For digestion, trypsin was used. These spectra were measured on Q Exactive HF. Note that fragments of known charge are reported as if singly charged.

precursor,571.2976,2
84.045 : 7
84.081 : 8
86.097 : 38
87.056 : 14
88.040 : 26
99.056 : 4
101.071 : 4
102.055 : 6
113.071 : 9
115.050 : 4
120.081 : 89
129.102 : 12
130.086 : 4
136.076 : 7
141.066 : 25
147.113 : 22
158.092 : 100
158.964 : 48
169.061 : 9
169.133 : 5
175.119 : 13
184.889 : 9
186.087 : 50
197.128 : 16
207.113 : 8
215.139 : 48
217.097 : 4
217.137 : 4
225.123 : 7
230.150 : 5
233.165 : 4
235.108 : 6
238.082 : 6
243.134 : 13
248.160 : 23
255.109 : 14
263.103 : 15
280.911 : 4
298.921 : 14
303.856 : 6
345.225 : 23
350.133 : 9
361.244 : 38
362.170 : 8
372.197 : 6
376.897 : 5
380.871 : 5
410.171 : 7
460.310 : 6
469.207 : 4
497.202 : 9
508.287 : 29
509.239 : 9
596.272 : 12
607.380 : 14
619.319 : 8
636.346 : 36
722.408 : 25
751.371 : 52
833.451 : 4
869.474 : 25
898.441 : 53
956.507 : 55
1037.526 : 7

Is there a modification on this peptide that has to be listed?
None.

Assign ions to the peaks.
147.113 is y1 | 248.160 is y2 | 361.244 is y3 | 460.310 is y4 | 607.380 is y5 | 722.408 is y6 | 869.474 is y7 | 956.507 is y8 | 186.087 is b2 | 129.102 is y1-H2O | 130.086 is y1-NH3 | 230.150 is y2-H2O | 169.061 is b2-NH3 | 255.109 is b3-H2O | 87.056 is a1 | 158.092 is a2 | 197.128 is internal IT-H2O | 207.113 is internal SF-CO | 215.139 is internal IT | 217.097 is internal SF-H2O | 235.108 is internal SF | 263.103 is internal FD | 350.133 is internal SFD | 362.170 is internal DFV | 410.171 is internal FDF | 497.202 is internal SFDF | 509.239 is internal FDFV | 84.081 is imm(K-NH3) | 86.097 is imm(L/I) | 88.040 is imm(D) | 120.081 is imm(F)

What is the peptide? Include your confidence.
NASFDFVITK (almost certain, 99%)

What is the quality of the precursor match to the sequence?
The theoretical value, m/z 571.2980, yields a relative error of -0.8 ppm.

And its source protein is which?
Uncharacterized protein (NVIE_014240, A0A060HGA7), residues 356 to 365.

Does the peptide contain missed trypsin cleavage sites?
Zero.